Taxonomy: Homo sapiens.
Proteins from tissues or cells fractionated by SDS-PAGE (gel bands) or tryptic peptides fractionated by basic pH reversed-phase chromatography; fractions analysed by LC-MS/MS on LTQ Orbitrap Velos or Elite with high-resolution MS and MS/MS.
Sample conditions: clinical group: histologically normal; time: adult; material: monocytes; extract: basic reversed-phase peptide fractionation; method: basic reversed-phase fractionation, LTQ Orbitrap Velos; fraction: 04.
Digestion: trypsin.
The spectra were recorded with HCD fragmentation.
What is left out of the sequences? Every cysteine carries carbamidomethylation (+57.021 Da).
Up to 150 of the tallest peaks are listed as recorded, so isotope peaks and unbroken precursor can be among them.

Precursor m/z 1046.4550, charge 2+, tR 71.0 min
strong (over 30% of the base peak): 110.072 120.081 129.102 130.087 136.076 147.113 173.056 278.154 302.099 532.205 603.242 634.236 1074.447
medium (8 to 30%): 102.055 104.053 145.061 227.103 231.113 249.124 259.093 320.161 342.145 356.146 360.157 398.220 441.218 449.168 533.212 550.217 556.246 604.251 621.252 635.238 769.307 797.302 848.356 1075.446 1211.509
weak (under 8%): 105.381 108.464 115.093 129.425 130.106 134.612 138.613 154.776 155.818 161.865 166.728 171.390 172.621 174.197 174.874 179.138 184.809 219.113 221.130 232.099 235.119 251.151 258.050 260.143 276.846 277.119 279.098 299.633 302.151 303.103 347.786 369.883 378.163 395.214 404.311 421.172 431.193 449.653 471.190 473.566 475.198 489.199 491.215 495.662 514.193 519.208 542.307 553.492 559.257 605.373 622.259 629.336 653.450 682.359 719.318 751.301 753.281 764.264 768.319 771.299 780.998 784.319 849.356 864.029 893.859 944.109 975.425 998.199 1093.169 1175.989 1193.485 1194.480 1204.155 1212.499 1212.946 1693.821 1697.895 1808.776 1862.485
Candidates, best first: {"[Carbamyl]-EEFTAFLHPEEYDYMK": 0.99}
Formula: C96H130N20O31S | Precursor error: +1.1 ppm | Explained intensity: 76% | Bonds covered: 13 of 15 | Protein: Calumenin (CALU, O43852)
Assigned peaks: 147.113 y1+, 278.154 y2+, 441.218 y3+, 556.246 y4+, 848.356 y6+, 1074.447 y8+, 1211.509 y9+, 173.056 b1+, 302.099 b2+, 449.168 b3+, 550.217 b4+, 621.252 b5+, 768.319 b6+, 129.102 y1-H2O+, 130.087 y1-NH3+, 260.143 y2-H2O+, 532.205 b4-H2O+, 603.242 b5-H2O+, 145.061 a1+, 421.172 a3+, 219.113 internal-AF, 221.130 internal-FT-CO, 227.103 internal-PE, 231.113 internal-FT-H2O, 235.119 internal-HP, 249.124 internal-FT, 251.151 internal-LH, 259.093 internal-EE, 277.119 internal-EF, 279.098 internal-YD, 302.151 internal-FTA-H2O, 320.161 internal-FTA, 356.146 internal-PEE, 398.220 internal-FLH, 519.208 internal-PEEY, 634.236 internal-PEEYD, 797.302 internal-PEEYDY, 102.055 imm E, 104.053 imm M, 110.072 imm H, 120.081 imm F, 136.076 imm Y, 130.106 y1-H2O+ 13C, 303.103 b2+ 13C, 533.212 b4-H2O+ 13C, 604.251 b5-H2O+ 13C, 622.259 b5+ 13C, 635.238 internal-PEEYD 13C, 849.356 y6+ 13C, 1075.446 y8+ 13C